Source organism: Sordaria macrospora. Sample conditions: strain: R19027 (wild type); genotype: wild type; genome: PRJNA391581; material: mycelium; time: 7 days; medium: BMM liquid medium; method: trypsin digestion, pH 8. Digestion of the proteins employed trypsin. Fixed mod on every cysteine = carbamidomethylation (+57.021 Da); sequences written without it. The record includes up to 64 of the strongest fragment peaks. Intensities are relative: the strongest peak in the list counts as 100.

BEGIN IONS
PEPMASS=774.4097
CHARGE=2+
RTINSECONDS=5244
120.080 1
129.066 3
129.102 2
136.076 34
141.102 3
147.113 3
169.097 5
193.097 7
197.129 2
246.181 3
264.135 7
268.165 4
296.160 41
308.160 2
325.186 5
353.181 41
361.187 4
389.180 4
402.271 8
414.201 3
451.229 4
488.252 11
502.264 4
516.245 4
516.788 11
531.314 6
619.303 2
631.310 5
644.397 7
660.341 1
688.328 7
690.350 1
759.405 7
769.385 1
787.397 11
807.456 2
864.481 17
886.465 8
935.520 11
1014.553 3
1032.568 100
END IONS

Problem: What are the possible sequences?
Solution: (-17.03)-QIAGYPAGYLEGVVK
Estimated probability: 99%

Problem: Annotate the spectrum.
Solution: 129.066 (internal AG), 129.102 (y1-H2O), 136.076 (Imm-Y), 141.102 (internal PA-CO), 147.113 (y1), 169.097 (internal PA), 197.129 (a2), 246.181 (y2), 268.165 (a3), 296.160 (b3), 325.186 (a4), 353.181 (b4), 389.180 (internal AGYP), 402.271 (y4), 488.252 (a5), 502.264 (internal PAGYL), 516.245 (b5), 516.788 (y10++), 531.314 (y5), 631.310 (internal PAGYLE), 644.397 (y6), 807.456 (y7), 864.481 (y8), 935.520 (y9), 1014.553 (y10-H2O), 1032.568 (y10)

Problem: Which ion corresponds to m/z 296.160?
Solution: The signal at m/z 296.160 corresponds to b3, namely the first 3 residues (QIA), charge 1+.

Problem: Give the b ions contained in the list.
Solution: b3, b4 and b5.

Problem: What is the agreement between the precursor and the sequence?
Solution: The calculated m/z is 774.4088, so the error is +1.1 ppm.

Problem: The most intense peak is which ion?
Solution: The signal at m/z 1032.568 is annotated y10: the last 10 residues (PAGYLEGVVK), charge 1+.